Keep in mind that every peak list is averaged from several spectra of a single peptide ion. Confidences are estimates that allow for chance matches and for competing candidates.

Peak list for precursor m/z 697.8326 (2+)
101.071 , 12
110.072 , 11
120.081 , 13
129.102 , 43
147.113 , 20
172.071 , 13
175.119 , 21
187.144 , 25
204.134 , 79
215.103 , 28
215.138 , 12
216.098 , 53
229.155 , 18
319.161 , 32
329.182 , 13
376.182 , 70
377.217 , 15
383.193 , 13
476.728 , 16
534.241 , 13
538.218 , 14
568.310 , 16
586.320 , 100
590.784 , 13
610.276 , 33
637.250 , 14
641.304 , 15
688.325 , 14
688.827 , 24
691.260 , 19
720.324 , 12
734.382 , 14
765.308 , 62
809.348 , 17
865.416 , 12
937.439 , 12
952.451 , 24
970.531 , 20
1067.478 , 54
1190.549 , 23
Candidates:
#1 [Acetyl]-ATIDSMNKDTTR (99%)
Chemical formula: C55H95N17O23S | Share of listed intensity explained: 24% | Source protein: Uncharacterized protein YcgB (ycgB, P29013) | Organism: Escherichia coli
Peak labels:
y1: 175.119
b2: 215.103
y3: 377.217
y8^2: 476.728
y9^2: 534.241
y10^2: 590.784
y11^2: 641.304
prec-18^2: 688.827
y6: 734.382
y7: 865.416
y8: 952.451
y9: 1067.478

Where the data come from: Species: Escherichia coli. Ions fragmented via HCD.